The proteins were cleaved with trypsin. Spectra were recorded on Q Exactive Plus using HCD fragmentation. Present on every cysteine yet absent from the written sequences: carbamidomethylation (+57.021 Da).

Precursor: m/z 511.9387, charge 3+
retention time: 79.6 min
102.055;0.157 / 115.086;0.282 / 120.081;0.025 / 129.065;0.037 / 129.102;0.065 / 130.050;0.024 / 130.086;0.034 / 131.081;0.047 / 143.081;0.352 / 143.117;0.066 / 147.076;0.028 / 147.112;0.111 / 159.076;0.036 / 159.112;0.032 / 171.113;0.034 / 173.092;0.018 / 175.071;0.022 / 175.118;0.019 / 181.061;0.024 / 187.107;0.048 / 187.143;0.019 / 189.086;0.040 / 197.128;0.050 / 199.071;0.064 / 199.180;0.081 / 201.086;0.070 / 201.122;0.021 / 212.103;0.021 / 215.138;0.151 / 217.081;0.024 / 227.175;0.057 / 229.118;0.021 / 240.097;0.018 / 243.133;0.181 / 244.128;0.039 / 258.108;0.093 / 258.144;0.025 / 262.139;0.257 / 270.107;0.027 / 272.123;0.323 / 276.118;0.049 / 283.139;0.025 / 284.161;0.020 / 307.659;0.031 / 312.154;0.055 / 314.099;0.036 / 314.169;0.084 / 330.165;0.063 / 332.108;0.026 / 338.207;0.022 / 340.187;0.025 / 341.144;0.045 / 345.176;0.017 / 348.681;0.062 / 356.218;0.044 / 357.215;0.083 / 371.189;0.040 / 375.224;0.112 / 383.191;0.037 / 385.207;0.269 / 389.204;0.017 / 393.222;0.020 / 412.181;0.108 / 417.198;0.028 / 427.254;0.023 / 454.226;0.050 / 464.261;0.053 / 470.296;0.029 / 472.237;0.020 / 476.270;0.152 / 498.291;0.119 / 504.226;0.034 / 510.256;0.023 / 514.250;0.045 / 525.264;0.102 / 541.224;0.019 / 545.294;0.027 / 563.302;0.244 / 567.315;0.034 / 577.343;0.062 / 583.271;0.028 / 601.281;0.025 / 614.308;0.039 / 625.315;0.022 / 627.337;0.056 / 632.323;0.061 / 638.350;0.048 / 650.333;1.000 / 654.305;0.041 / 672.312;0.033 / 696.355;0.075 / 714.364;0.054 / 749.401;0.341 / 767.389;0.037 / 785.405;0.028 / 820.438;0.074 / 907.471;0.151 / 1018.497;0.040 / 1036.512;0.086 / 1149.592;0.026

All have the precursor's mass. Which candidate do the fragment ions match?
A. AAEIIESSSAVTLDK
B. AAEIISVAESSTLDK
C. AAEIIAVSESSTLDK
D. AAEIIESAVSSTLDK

Option D.

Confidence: 0.99
Fragment ions:
102.055  imm. E
115.086  a2
129.102  y1-18
130.086  y1-17
131.081  internal SA-28
143.081  b2
143.117  internal AV-28
147.076  internal SS-28
147.112  y1
159.076  internal SA
159.112  internal VS-28
171.113  internal AV
173.092  internal AE-28
175.071  internal SS
187.107  internal VS
187.143  internal TL-28
189.086  internal ST
197.128  internal TL-18
199.071  internal ES-18
199.180  internal II-28
201.086  internal AE
201.122  internal LD-28
215.138  internal TL
217.081  internal ES
227.175  internal II
229.118  internal LD
243.133  internal EI
244.128  a3
258.108  internal SST-18
258.144  internal SAV
262.139  y2
272.123  b3
276.118  internal SST
312.154  internal IES-18
314.169  internal AEI
330.165  internal IES
338.207  internal EII-18
345.176  internal SAVS
356.218  internal EII
357.215  y3-18
375.224  y3
385.207  b4
389.204  internal SSTL
417.198  internal STLD
427.254  internal AEII
470.296  a5
476.270  y4
498.291  b5
545.294  y5-18
563.302  y5
627.337  b6
632.323  y6-18
650.333  y6
714.364  b7
749.401  y7
767.389  b8-18
785.405  b8
820.438  y8
907.471  y9
1018.497  y10-18
1036.512  y10
1149.592  y11